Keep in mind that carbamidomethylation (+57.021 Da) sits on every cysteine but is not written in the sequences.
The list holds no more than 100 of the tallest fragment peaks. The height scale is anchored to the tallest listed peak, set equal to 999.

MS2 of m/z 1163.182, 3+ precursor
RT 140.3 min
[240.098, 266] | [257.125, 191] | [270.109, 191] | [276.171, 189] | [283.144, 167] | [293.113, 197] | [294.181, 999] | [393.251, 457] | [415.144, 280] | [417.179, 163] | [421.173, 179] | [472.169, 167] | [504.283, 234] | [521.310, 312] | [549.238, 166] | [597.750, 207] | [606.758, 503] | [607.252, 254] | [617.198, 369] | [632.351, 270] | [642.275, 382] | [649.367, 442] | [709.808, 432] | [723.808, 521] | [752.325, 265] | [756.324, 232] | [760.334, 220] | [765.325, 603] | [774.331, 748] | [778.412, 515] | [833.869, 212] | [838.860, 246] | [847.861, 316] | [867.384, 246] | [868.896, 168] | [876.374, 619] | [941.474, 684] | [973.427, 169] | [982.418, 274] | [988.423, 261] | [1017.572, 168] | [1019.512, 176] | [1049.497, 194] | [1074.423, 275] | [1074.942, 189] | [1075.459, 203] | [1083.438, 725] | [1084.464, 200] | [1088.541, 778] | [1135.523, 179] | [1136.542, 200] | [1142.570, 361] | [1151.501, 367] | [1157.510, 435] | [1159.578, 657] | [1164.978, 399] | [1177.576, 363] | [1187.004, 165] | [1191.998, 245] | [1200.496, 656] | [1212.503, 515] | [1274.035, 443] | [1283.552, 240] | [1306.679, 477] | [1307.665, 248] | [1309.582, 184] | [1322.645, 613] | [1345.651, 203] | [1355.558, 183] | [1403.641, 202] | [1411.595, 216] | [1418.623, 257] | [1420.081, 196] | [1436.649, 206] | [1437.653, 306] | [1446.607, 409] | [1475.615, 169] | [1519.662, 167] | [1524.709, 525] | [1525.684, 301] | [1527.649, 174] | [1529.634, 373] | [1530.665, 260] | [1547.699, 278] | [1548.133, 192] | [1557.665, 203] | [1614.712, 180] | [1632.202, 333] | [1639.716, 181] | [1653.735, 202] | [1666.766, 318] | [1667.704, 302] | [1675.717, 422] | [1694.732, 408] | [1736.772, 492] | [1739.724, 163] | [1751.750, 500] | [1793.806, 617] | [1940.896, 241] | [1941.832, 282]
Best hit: HSSSGCPN(deam)RIDAYTFGPDSDYAFYEQQVFK
Estimated probability: 0.35
Also possible: none in contention
Measured neutral mass: 3486.524 Da
Fragment matches: internal QQ = 257.13 | internal GPD = 270.11 | y(2)-18 = 276.17 | internal YE = 293.11 | y(2) = 294.18 | y(3) = 393.25 | internal PDSD = 415.14 | internal FGPD = 417.18 | internal YEQ = 421.17 | y(4)-17 = 504.28 | y(4) = 521.31 | b(10)(2+) = 549.24 | b(11)-18(2+) = 597.75 | b(11)(2+) = 606.76 | y(5)-17 = 632.35 | b(12)(2+) = 642.28 | y(5) = 649.37 | b(13)(2+) = 723.81 | b(14)-18(2+) = 765.33 | b(14)(2+) = 774.33 | y(6) = 778.41 | b(15)-18(2+) = 838.86 | b(15)(2+) = 847.86 | b(16)-18(2+) = 867.38 | y(14)(2+) = 868.90 | b(16)(2+) = 876.37 | y(7) = 941.47 | b(18)-18(2+) = 973.43 | b(18)(2+) = 982.42 | b(20)-18(2+) = 1074.42 | b(20)-17(2+) = 1074.94 | b(20)(2+) = 1083.44 | y(8) = 1088.54 | y(9)-17 = 1142.57 | prec-17(3+) = 1157.51 | y(9) = 1159.58 | b(21)(2+) = 1164.98 | y(20)-18(2+) = 1187.00 | b(22)-17(2+) = 1192.00 | b(22)(2+) = 1200.50 | b(11) = 1212.50 | b(23)(2+) = 1274.04 | b(12) = 1283.55 | y(10) = 1322.65 | b(24)(2+) = 1355.56 | b(25)(2+) = 1420.08 | y(24)(2+) = 1436.65 | y(11) = 1437.65 | b(13) = 1446.61 | b(26)-17(2+) = 1475.62 | y(12) = 1524.71 | b(14)-18 = 1529.63 | b(27)(2+) = 1548.13 | y(28)(2+) = 1632.20 | y(13) = 1639.72 | y(29)(2+) = 1675.72 | b(15) = 1694.73 | y(14) = 1736.77 | b(16) = 1751.75 | y(15) = 1793.81 | y(16) = 1940.90

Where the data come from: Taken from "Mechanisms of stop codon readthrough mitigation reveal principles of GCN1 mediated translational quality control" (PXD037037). The study covers Caenorhabditis elegans and Homo sapiens. Peptides were generated by digestion with trypsin. How were the spectra acquired? On Q Exactive HF, using HCD.